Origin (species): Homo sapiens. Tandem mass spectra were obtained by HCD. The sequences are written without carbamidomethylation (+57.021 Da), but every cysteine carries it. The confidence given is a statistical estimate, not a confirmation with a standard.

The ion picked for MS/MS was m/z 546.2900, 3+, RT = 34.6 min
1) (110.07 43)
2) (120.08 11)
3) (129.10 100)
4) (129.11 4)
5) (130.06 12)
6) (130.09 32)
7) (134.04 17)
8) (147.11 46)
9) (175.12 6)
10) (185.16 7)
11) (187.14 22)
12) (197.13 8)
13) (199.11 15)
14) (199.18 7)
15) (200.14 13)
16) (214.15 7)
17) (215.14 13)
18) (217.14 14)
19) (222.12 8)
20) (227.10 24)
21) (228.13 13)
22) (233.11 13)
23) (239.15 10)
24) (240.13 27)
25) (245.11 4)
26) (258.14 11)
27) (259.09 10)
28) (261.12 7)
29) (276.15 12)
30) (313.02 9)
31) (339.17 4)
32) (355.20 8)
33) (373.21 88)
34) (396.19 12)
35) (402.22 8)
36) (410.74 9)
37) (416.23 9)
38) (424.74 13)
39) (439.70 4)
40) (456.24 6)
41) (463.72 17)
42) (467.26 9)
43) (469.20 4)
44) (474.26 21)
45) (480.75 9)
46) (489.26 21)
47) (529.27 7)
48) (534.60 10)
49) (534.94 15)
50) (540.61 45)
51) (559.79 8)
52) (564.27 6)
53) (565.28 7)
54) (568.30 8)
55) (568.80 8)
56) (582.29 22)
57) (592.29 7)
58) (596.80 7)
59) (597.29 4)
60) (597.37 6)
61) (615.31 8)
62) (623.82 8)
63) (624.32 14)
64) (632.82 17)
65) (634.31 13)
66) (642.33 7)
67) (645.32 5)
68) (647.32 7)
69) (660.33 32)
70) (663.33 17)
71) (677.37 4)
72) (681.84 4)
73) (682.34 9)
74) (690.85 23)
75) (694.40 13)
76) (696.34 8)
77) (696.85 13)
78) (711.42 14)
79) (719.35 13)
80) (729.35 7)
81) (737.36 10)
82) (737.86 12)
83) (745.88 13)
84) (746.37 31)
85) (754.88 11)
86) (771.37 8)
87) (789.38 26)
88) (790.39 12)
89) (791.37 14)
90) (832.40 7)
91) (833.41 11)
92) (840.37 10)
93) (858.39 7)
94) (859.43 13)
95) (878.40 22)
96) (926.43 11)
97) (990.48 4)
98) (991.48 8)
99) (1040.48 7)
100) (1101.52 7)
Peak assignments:
y(1) +K: 147.11
y(2) +E: 276.15
y(3) +P: 373.21
y(4) +T: 474.26
y(5) +W: 660.33
y(6) +E: 789.38
y(7) +H: 926.43
y(7)^2: 463.72
y(8) +N: 1040.48
y(10)^2 +NL: 634.31
y(11)^2 +L: 690.85
y(12)^2 +Q: 754.88
b(5): 597.37
b(6) +N: 711.42
b(7)^2 +H: 424.74
b(8)^2 +E: 489.26
b(9)^2 +W: 582.29
b(10)^2 +T: 632.82
b(12)^2 +PE: 745.88
y(1)-H2O: 129.10
y(1)-NH3: 130.09
y(2)-H2O: 258.14
y(3)-H2O: 355.20
y(4)-H2O: 456.24
y(5)-H2O: 642.33
y(6)-H2O: 771.37
y(11)-H2O^2: 681.84
y(11)-NH3^2: 682.34
y(12)-NH3^2: 746.37
b(2)-H2O: 239.15
b(2)-NH3: 240.13
b(2)-H2O^2: 120.08
b(4)-NH3: 467.26
b(7)-NH3^2: 416.23
b(8)-NH3^2: 480.75
b(10)-H2O^2: 623.82
b(10)-NH3^2: 624.32
b(12)-NH3^2: 737.36
prec-NH3^3: 540.61
int(TP): 199.11
int(LN-CO): 200.14
int(PE): 227.10
int(LN): 228.13
immonium H: 110.07
b(12)-NH3^2 isotope: 737.86
Possible identities:
  KQLNLNHEWTPEK (very likely, 90%)
Mods: none | Chemical formula: C73H113N21O22 | Explained intensity: 64% | Backbone bonds with an ion: 11 of 12 | Source protein: Volume-regulated anion channel subunit LRRC8E (LRRC8E, Q6NSJ5) | Neutral mass: 1635.848 Da